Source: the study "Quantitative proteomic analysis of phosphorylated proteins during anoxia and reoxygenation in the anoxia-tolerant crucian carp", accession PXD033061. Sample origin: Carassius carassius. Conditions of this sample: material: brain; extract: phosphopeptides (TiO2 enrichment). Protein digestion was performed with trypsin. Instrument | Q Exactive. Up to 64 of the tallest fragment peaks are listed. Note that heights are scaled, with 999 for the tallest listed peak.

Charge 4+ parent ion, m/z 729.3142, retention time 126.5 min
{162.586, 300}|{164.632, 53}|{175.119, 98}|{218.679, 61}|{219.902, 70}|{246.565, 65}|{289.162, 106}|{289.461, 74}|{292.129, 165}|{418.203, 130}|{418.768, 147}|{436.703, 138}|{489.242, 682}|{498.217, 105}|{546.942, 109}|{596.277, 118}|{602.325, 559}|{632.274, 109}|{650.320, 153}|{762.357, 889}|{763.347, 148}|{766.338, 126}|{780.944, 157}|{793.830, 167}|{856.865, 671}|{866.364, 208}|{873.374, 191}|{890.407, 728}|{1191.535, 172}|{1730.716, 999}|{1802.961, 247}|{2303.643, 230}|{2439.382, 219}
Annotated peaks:
* 175.119 = y1
* 289.162 = y2
* 418.203 = y3
* 489.242 = y4
* 602.325 = y5
* 762.357 = y6
* 890.407 = y7
* 632.274 = b5
* 498.217 = b8++
* 793.830 = b13++
* 1730.716 = b15
* 873.374 = y7-NH3
* 436.703 = y7-H2O++
* 1191.535 = b10-H2O
* 596.277 = b10-H2O++
* 856.865 = b15-H2O++
* 292.129 = YQ internal
Interpretation: N(deam)HELHFTDLTFDDSGMYQC(cam)IAENR
Match confidence: 85%
Lower-ranked matches: n/a
Formula: C124H180N34O44S2 | Share of listed intensity explained: 72% | Cleavages seen: 11 of 23 | Source protein: Contactin-1a-like (LOC113067142, A0A6P6MF91) | Protein positions: 387-410 | Measured neutral mass: 2913.228 Da | Stretches of unproven order: N1-H5, F6-D8, L9-D13, S14-G15, M16-Y17